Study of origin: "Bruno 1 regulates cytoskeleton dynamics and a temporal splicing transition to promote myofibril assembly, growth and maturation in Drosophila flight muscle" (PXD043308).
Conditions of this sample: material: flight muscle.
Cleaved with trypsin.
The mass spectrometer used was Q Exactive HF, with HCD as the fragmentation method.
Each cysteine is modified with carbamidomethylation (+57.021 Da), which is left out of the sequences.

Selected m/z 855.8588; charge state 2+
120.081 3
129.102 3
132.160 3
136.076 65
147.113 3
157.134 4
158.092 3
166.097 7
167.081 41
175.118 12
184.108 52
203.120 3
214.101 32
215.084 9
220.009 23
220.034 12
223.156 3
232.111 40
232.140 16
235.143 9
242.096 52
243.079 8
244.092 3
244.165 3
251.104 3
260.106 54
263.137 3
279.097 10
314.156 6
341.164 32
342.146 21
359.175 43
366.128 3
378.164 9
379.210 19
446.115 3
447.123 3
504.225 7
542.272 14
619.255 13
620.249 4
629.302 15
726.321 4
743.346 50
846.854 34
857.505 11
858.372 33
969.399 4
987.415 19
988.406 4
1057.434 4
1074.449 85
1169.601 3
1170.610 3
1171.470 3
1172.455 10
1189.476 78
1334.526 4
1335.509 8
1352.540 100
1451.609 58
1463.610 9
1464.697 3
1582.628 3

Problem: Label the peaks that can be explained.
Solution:
y1: 175.12
y2: 232.14
y3: 379.21
y4: 542.27
y5: 629.30
y6: 743.35
y7: 858.37
y8: 987.42
y9: 1074.45
y10: 1189.48
y11: 1352.54
y12: 1451.61
b2: 260.11
b3: 359.18
y1-NH3: 158.09
y8-H2O: 969.40
y10-H2O: 1171.47
y10-NH3: 1172.46
y11-H2O: 1334.53
y11-NH3: 1335.51
b2-H2O: 242.10
b2-NH3: 243.08
b3-H2O: 341.16
b3-NH3: 342.15
b4-H2O: 504.23
b5-H2O: 619.26
a2: 232.11
precursor-H2O++: 846.85
int VY-CO: 235.14
int SY: 251.10
int VY: 263.14
int YD: 279.10
int YDS: 366.13
int VYD: 378.16
Imm-F: 120.08
Imm-Y: 136.08

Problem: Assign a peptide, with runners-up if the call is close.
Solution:
1) QMVYDSEDNSYFGR 99%

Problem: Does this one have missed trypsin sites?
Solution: No site was missed.

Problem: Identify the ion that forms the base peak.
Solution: m/z 1352.540, ion y11, the last 11 residues (YDSEDNSYFGR), charge 1+.

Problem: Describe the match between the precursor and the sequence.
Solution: m/z (calc) = 855.8569; error = +2.3 ppm.